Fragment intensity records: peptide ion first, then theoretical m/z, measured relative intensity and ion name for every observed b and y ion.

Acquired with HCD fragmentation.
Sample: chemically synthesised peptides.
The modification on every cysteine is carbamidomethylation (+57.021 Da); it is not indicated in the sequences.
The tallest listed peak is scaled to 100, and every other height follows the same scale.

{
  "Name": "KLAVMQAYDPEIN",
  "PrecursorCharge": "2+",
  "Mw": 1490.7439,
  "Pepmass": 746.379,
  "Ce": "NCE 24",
  "mz": [1020.5182,1246.6136,623.8105,472.2402,905.4913,680.3525,246.1448,412.2918,671.3909,543.3323,742.4280,559.2892,133.0608,587.2672,510.7628,313.2234,1080.4667,242.1863,821.3676,949.4261,1359.6978,750.3304,1117.5710],
  "rel_int": [100,77,60,36,31,29,24,18,17,13,13,11,10,8,7,5,4,3,3,3,3,2,2],
  "ann": ["b9","b11","b11++","y4","b8","b12++","y2","b4","b6","b5","b7","b10++","y1","y5","b9++","b3","y9","b2","y7","y8","b12","y6","b10"]
}

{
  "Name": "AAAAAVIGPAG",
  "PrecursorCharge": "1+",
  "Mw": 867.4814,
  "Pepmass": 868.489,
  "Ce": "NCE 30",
  "mz": [455.2613,356.1928,244.1292,285.1557,301.1506,414.2347,568.3453,214.1186,625.3668],
  "rel_int": [100,96,36,35,27,27,16,13,12],
  "ann": ["b6","b5","y3","b4","y4","y5","b7","b3","b8"]
}

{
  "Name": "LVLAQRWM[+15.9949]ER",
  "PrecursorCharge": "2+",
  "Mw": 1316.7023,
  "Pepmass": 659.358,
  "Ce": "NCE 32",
  "mz": [213.1598,175.1190,326.2438,1143.5979,637.2762,681.4406,304.1616,867.5200,397.2809,451.1969,1014.5554,397.1923,553.2822,602.8164],
  "rel_int": [100,95,26,21,20,16,15,11,8,7,6,5,5,5],
  "ann": ["b2","y1","b3","b9","y4","b6","y2","b7","b4","y3","b8","y5++","y8++","y9++"]
}

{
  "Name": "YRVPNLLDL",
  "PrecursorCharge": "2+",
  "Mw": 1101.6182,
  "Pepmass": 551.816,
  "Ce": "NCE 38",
  "mz": [630.3358,743.4199,247.1288,132.1019,971.5309,419.2401,856.5040,320.1717,315.6715,372.2136,258.6501,470.2847],
  "rel_int": [100,78,32,25,25,18,17,16,8,4,2,1],
  "ann": ["b5","b6","y2","y1","b8","b3","b7","b2","b5++","b6++","b4++","y8++"]
}

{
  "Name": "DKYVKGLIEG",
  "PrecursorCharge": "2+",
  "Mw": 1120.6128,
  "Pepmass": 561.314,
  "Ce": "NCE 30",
  "mz": [878.4982,917.5455,244.1292,715.4349,804.4614,506.2609,407.1925,616.3665,205.0819,503.8002,523.7977,318.1660,634.3559,402.7343,459.2764,691.3774],
  "rel_int": [100,67,61,51,49,48,43,41,38,33,21,15,13,8,7,7],
  "ann": ["y8","b8","b2","y7","b7","b4","b3","y6","y2","y9++","b9++","y3","b5","b7++","b8++","b6"]
}

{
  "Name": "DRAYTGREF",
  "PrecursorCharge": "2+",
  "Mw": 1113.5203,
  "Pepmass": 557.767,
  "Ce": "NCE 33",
  "mz": [500.2540,410.7067,166.0863,843.3995,475.2279,609.2991,272.1353,772.3624,508.2514,506.2358,607.2834,664.3049,343.1725,295.1288],
  "rel_int": [100,13,11,11,9,9,6,6,5,4,3,3,2,1],
  "ann": ["y8++","b7++","y1","y7","b8++","y5","b2","y6","y4","b4","b5","b6","b3","y2"]
}

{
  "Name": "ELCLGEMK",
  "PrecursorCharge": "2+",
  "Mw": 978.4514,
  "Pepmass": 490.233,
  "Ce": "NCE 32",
  "mz": [464.2173,737.3320,577.3014,278.1533,147.1128,369.1697,243.1339,407.1959,403.1646,850.4161,425.7117,702.3127],
  "rel_int": [100,71,61,52,21,15,6,5,4,4,1,1],
  "ann": ["y4","y6","y5","y2","y1","y6++","b2","y3","b3","y7","y7++","b6"]
}

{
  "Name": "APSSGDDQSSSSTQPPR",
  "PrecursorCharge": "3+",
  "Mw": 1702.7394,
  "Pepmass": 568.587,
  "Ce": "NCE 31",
  "mz": [369.2245,169.0972,630.2366,185.1159,685.3628,758.2952,772.3948,497.2831,598.3307,175.1190,256.1292,272.1717,515.2096,845.3271,859.4268,932.3592,946.4589],
  "rel_int": [100,20,19,17,17,16,16,13,11,10,9,9,9,8,7,4,4],
  "ann": ["y3","b2","b7","y3++","y6","b8","y7","y4","y5","y1","b3","y2","b6","b9","y8","b10","y9"]
}

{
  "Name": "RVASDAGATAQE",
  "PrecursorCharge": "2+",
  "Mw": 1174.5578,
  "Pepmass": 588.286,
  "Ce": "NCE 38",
  "mz": [728.3686,657.3315,529.2729,829.4163,148.0604,900.4534,600.3100,415.2118,276.1190,300.6586,364.6879,1028.5120,329.1694],
  "rel_int": [100,99,77,74,72,56,43,36,29,14,10,10,9],
  "ann": ["b8","b7","b5","b9","y1","b10","b6","b9++","y2","b6++","b8++","b11","b7++"]
}

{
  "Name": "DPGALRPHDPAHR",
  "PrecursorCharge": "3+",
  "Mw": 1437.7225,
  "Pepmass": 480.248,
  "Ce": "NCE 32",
  "mz": [480.2677,613.8287,549.7994,585.3180,422.7249,175.1190,213.0870,270.1085,240.6375,493.2574,829.4064,341.1456,662.3551,844.4424,383.2150,415.2068,595.2947,312.1779,454.2296],
  "rel_int": [100,100,25,21,20,13,13,11,10,8,6,5,4,4,3,3,3,2,2],
  "ann": ["y4","y11++","y9++","y10++","b8++","y1","b2","b3","y4++","y8++","y7","b4","y12++","b8","y3","y7++","y5","y2","b5"]
}

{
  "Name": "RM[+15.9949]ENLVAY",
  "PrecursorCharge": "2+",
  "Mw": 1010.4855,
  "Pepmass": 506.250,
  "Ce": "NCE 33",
  "mz": [660.3134,182.0812,759.3818,253.1183,547.2293,830.4189,274.1183,330.6603,433.1864],
  "rel_int": [100,82,46,43,40,20,10,8,2],
  "ann": ["b5","y1","b6","y2","b4","b7","b4++","b5++","b3"]
}

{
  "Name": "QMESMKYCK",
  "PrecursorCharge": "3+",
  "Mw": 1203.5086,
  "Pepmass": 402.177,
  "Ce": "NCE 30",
  "mz": [470.2068,598.3018,307.1435,408.6908,147.1128,473.2121,816.3743,729.3422,365.1747,299.6545,538.7323,529.7088,945.4169,235.6070],
  "rel_int": [100,61,56,54,33,23,21,18,16,13,12,8,6,3],
  "ann": ["y3","y4","y2","y6++","y1","y7++","y6","y5","y5++","y4++","y8++","b8++","y7","y3++"]
}

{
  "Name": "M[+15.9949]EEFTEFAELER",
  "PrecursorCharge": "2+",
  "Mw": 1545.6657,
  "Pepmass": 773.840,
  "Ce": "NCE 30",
  "mz": [994.4840,406.1279,1141.5524,277.0853,764.3937,893.4363,1270.5950,175.1190,617.3253,417.2456,546.2882,553.1963],
  "rel_int": [100,90,90,78,57,54,51,36,34,23,22,9],
  "ann": ["y8","b3","y9","b2","y6","y7","y10","y1","y5","y3","y4","b4"]
}

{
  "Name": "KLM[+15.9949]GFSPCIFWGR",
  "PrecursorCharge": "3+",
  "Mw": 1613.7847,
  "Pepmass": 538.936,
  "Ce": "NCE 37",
  "mz": [565.2881,678.3722,418.2197,680.3436,838.4028,175.1190,232.1404,593.3116,937.4270,935.4556,468.2314,389.2217,283.1477,446.2432,340.6754,777.3964,242.1863,1022.4877,1050.5111],
  "rel_int": [100,56,43,42,24,18,17,11,11,7,6,4,3,3,2,2,1,1,1],
  "ann": ["y4","y5","y3","b6","y6","y1","y2","b5","b8","y7","y7++","b3","y4++","b4","b6++","b7","b2","y8","b9"]
}